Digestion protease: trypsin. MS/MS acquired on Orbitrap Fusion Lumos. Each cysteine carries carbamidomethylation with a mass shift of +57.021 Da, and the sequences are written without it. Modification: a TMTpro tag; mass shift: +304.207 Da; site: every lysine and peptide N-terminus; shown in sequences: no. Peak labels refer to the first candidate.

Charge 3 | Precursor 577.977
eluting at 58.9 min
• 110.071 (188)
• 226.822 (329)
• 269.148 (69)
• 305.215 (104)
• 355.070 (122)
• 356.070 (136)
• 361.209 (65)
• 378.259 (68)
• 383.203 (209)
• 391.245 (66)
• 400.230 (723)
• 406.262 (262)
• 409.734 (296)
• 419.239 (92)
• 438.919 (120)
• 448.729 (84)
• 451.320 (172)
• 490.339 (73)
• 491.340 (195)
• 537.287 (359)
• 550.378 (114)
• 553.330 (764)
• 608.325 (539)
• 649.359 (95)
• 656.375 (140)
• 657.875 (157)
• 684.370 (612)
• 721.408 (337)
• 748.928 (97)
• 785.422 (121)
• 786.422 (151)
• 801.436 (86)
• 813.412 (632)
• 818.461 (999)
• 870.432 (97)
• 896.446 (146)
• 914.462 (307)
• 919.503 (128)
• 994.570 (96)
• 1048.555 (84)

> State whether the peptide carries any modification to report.
No, nothing to report.

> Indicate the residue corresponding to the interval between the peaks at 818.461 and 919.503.
Observed difference: 101.042. Matching residue: threonine (T). Residue mass: 101.048.

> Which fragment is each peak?
110.071: imm. H
269.148: y4^2+
305.215: intact tag
361.209: y6^2+
383.203: y3-NH3
400.230: y3
406.262: b1
409.734: y7^2+
419.239: PLAH internal
537.287: y4
553.330: b2
608.325: y5
656.375: a3
684.370: b3
721.408: y6
785.422: a4
801.436: y7-NH3
813.412: b4
818.461: y7
896.446: b5-H2O
914.462: b5
919.503: y8
1048.555: y9

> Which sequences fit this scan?
TFMETPLAHPQR 99%

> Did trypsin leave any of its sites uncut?
There are none.

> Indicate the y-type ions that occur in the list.
y3, y4, y5, y6, y7, y8 and y9.

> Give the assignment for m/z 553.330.
Peak at m/z 553.330, assigned b2: the first 2 residues (TF), charge 1+.

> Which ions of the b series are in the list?
b1, b2, b3, b4 and b5.